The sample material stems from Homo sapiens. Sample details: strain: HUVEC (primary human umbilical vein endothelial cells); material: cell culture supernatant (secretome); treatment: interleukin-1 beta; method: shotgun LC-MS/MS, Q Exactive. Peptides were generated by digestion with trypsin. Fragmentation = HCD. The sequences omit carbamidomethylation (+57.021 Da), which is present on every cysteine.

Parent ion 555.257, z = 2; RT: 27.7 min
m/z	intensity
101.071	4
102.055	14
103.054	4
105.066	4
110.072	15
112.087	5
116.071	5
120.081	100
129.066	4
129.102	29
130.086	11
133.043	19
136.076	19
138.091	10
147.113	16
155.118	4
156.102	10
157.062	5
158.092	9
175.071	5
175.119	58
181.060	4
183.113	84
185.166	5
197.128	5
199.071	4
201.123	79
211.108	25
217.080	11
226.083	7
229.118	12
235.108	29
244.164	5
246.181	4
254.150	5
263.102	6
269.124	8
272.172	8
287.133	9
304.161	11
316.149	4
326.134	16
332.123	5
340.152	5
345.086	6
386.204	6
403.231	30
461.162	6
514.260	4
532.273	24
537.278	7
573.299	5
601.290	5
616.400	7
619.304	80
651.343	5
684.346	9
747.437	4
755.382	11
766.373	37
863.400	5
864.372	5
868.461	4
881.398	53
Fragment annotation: y1 +R at 175.119; y2 +E at 304.161; y3 +V at 403.231; y4 +E at 532.273; y5 +S at 619.304; y6 +F at 766.373; y7 +D at 881.398; b2 +Q[+0.9840]V at 229.118; y1-17 at 158.092; y2-17 at 287.133; y3-17 at 386.204; y4-18 at 514.260; y5-18 at 601.290; y7-17 at 864.372; b2-18 at 211.108; b3-18 at 326.134; a1 at 102.055; a2 at 201.123; a3 at 316.149; internal-SE-18 at 199.071; internal-SE at 217.080; internal-FS at 235.108; internal-DF at 263.102; imm(R-17) at 112.087; imm(F) at 120.081
Rank 1: Q[+0.9840]VDFSEVER, probability 99%
Elemental formula: C47H72N12O19; Monoisotopic mass: 1108.5037 Da; Cleavages seen: 7 of 8; Protein match: Plasminogen activator inhibitor 1 (SERPINE1, P05121); Precursor neutral mass: 1108.499 Da; Order not fixed by the main ion series: Q1-V2